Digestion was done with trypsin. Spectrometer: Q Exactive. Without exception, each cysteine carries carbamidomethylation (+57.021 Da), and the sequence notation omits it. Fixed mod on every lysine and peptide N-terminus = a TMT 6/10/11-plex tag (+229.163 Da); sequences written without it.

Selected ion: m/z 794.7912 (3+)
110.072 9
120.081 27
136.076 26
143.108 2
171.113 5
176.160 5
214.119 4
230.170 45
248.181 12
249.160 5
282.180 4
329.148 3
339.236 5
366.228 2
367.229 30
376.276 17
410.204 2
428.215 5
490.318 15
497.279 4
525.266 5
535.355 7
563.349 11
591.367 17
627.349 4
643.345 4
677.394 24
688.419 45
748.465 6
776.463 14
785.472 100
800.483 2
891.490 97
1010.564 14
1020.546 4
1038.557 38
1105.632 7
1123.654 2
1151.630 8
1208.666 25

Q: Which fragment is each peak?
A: y5 at 785.472, b6 at 891.490, intact tag at 230.170, y4 at 688.419, b7 at 1038.557, b1 at 367.229, immonium F at 120.081, immonium Y at 136.076, b9 at 1208.666, b4 at 677.394, y3 at 591.367, y1 at 376.276, y2 at 490.318, b5 at 776.463, a7 at 1010.564, b3 at 563.349, immonium H at 110.072, a3 at 535.355, a5 at 748.465, int. PVNVD at 525.266, int. VNVD at 428.215, a1 at 339.236, int. LG at 171.113, b7-H2O at 1020.546, b3++ at 282.180, int. VN at 214.119, int. NVD at 329.148, int. PPTN at 410.204

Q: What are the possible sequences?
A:
1. HPVNVDFLGIYIPPTNK | 99%

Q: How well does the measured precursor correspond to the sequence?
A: The theoretical m/z is 794.7910, which gives an error of +0.2 ppm.

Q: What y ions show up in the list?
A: y1, y2, y3, y4 and y5.